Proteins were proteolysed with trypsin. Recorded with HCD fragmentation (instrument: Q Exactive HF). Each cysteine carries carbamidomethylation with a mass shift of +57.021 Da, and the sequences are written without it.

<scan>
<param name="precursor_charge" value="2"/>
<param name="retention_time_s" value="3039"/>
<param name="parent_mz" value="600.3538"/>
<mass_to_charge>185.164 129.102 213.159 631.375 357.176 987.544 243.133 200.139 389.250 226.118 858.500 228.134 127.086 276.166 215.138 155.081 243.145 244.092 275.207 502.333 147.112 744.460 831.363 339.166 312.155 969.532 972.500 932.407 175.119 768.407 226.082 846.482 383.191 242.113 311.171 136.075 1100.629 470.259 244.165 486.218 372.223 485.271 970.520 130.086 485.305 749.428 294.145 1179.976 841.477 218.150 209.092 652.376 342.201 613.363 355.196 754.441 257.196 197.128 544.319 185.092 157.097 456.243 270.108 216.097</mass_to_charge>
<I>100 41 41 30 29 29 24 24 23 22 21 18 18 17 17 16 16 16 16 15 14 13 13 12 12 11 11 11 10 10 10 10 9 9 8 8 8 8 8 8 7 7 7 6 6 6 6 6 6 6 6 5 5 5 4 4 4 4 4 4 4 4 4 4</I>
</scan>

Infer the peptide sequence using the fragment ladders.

The precursor at m/z 600.3538, charge 2+, has a neutral mass of 1198.693 Da.

From a start of water plus a proton (19.018), the y ions read from the C-terminal end:
y1 147.112: +128.094 = K
y2 275.207: +128.095 = K
y3 389.250: +114.043 = N
y4 502.333: +113.083 = L/I
y5 631.375: +129.042 = E
y6 744.460: +113.085 = L/I
y7 858.500: +114.040 = N
y8 987.544: +129.044 = E
y9 1100.629: +113.085 = L/I
Delta mass, final y ion to intact peptide (MH+): 99.07 = V

b ladder from the N-terminus, baseline proton = 1.007:
b2 213.159: +212.152 = a gap, perhaps L/I + V
b3 342.201: +129.042 = E
b4 456.243: +114.042 = N

matched_peptide = VLENIELNKK; calculated_mass = 1198.692 Da. The mass differences alone cannot distinguish L from I.

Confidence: near certain, 99%
Ions assigned:
129.102 → y1-H2O
130.086 → y1-NH3
147.112 → y1
185.164 → a2
200.139 → int. NI-CO
213.159 → b2
215.138 → int. LE-CO
216.097 → int. EN-CO
226.082 → int. EN-H2O
228.134 → int. NI
243.133 → int. LE
243.145 → int. NK
244.092 → int. EN
257.196 → y2-H2O
275.207 → y2
339.166 → int. LEN-H2O
342.201 → b3
357.176 → int. LEN
372.223 → y3-NH3
389.250 → y3
456.243 → b4
470.259 → int. LENI
485.271 → y8-H2O 2+
485.305 → y4-NH3
486.218 → int. ENIE
502.333 → y4
613.363 → y5-H2O
631.375 → y5
744.460 → y6
841.477 → y7-NH3
858.500 → y7
969.532 → y8-H2O
970.520 → y8-NH3
987.544 → y8
1100.629 → y9